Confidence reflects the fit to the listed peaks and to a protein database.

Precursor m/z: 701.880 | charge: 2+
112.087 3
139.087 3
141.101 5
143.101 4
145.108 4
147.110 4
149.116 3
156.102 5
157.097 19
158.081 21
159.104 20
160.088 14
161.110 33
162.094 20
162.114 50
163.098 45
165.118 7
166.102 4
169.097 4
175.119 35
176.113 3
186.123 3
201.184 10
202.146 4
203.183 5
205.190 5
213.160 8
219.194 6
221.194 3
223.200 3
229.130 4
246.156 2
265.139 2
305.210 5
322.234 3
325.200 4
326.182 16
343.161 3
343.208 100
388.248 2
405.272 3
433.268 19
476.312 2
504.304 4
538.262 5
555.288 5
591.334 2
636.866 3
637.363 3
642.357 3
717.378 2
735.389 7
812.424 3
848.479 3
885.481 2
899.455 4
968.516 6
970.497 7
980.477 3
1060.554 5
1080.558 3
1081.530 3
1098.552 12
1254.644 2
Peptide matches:
1. [+304.2054]-QASGSIPDPAR - confident, 99%
Modifications: an iTRAQ 8-plex tag on the N-terminus
Molecular formula: C52[13C]7H99N18[15N]O20
Bonds covered: 8 of 10
Protein: Heat shock protein 90 (PHATR_18793, B5Y5R0)
Measured neutral mass: 1401.745 Da
Order not fixed by the main ion series: G4-S5, P7-D8
Peak assignments: 112.087 (imm(R-NH3)), 175.119 (y1), 229.130 (y2-NH3), 246.156 (y2), 305.210 (cleaved tag), 325.200 (y3-H2O), 326.182 (y3-NH3), 343.208 (y3), 405.272 (a1), 433.268 (b1), 476.312 (a2), 504.304 (b2), 538.262 (y5-NH3), 555.288 (y5), 591.334 (b3), 717.378 (b5-H2O), 735.389 (b5), 812.424 (y8), 848.479 (b6), 899.455 (y9), 970.497 (y10), 1060.554 (b8)

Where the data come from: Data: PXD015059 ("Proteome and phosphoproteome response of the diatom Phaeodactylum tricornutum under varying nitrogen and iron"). The sample originates from Phaeodactylum tricornutum. Sample details: material: cells. Digested with trypsin. Acquisition instrument: LTQ Orbitrap Velos.